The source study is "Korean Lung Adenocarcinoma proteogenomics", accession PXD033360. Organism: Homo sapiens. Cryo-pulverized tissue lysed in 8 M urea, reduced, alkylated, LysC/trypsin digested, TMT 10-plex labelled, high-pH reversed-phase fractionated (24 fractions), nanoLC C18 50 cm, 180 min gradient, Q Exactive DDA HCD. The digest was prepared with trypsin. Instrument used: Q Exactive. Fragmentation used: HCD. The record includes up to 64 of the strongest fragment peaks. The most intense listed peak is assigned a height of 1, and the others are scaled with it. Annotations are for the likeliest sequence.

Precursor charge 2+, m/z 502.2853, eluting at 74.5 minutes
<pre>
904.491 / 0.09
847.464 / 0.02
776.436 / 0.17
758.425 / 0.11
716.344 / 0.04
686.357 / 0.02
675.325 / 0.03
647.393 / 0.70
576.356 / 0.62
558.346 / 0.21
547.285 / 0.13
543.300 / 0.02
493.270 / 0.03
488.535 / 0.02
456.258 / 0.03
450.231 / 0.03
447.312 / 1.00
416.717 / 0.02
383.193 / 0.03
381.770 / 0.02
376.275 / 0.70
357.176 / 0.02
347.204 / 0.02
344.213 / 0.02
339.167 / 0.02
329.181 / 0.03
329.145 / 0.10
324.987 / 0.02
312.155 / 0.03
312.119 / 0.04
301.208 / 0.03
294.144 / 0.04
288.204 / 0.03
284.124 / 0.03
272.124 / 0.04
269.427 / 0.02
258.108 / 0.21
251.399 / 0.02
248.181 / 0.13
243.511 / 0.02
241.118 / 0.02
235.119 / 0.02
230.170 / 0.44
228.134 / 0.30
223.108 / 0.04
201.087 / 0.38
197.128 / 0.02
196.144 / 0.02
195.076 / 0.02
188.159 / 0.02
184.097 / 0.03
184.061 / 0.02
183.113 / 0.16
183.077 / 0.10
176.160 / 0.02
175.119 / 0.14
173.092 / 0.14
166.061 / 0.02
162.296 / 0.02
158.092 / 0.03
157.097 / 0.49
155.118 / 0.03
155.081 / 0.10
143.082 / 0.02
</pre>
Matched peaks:
  157.097 b2
  173.092 internal-AE-CO
  183.077 internal-AE-H2O
  201.087 internal-AE
  228.134 b3
  230.170 cleaved tag
  258.108 internal-GAE
  272.124 internal-AEA
  329.145 internal-GAEA
  329.181 a4
  339.167 b4-H2O
  357.176 b4
  376.275 y1
  447.312 y2
  558.346 y3-H2O
  576.356 y3
  647.393 y4
  758.425 y5-H2O
  776.436 y5
  847.464 y6
  904.491 y7
Call: VGAEAEAK[+229.1629]
ID confidence: 99%
PTMs: a TMT 6/10/11-plex tag on K8
Theoretical neutral mass: 1002.5549 Da
Precursor mass error: +1.2 ppm
Intensity explained: 79%
Cleavages seen: 7 of 7
Observed mass: 1002.556 Da